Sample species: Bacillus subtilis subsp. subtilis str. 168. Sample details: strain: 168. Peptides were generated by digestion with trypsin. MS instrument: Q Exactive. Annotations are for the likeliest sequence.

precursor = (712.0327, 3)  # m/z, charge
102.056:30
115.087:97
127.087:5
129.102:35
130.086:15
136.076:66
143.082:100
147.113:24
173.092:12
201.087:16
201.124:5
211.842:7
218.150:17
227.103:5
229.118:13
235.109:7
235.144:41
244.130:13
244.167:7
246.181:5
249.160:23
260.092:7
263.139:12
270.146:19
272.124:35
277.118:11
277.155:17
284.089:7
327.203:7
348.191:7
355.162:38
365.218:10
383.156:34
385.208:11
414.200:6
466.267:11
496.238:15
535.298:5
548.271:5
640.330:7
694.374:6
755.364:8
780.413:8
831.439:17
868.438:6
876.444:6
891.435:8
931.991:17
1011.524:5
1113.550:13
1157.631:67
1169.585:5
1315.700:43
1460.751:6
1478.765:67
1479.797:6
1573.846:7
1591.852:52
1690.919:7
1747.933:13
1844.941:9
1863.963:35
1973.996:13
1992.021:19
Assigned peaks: y1 (147.113), y2 (218.150), y3 (365.218), y4 (466.267), y6 (694.374), y7 (831.439), y10 (1157.631), y12 (1315.700), y13 (1478.765), y14 (1591.852), y15 (1690.919), y16 (1747.933), y17^2+ (931.991), y18 (1992.021), b2 (143.082), b3 (272.124), y1-H2O (129.102), y1-NH3 (130.086), y2-NH3 (201.124), y3-NH3 (348.191), y13-H2O (1460.751), y14-H2O (1573.846), y17-H2O (1844.941), y18-H2O (1973.996), a2 (115.087), a3 (244.130), AE-CO internal (173.092), AE internal (201.087), EV internal (229.118), LY-CO internal (249.160), LY internal (277.155), PTK internal (327.203), N[+0.9840]GVL internal (385.208), E immonium (102.056), Y immonium (136.076)
Match: AAEN[+0.9840]GVLYGTPTKHEVTFAK
Estimated probability: 95%
PTMs: deamidation on N4
Chemical formula: C96H148N24O31
Calculated monoisotopic mass: 2133.0742 Da
Precursor error: +1.0 ppm
Cleavages seen: 14 of 19
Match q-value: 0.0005
Measured neutral mass: 2133.076 Da